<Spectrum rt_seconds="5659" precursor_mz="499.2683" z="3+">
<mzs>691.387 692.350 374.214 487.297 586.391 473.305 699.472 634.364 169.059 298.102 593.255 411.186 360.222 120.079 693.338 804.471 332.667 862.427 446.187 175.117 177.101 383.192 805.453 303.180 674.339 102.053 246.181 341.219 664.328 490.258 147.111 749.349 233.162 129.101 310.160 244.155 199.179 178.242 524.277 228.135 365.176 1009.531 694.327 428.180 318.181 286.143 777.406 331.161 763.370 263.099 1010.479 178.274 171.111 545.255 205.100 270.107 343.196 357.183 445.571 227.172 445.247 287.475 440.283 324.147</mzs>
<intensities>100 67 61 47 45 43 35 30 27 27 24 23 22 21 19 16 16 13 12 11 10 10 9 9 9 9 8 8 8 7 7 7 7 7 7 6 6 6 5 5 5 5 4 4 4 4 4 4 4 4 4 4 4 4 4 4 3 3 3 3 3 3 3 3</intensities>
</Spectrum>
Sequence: SDKDFVIGFIAQR - 0.99
Molecular formula: C68H106N18O20
Measured neutral mass: 1494.783 Da
Residues the ladder does not order: S1-K3
Annotation: 175.117 -> y_1, 303.180 -> y_2, 374.214 -> y_3, 487.297 -> y_4, 244.155 -> y_4^2, 634.364 -> y_5, 691.387 -> y_6, 804.471 -> y_7, 331.161 -> b_3, 446.187 -> b_4, 593.255 -> b_5, 862.427 -> b_8, 357.183 -> y_3-NH3, 428.180 -> b_4-H2O, 171.111 -> int(IG), 318.181 -> int(IGF), 120.079 -> F immonium

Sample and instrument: Sample conditions: organism: Saccharomyces cerevisiae. Proteins were digested with trypsin. These are HCD spectra.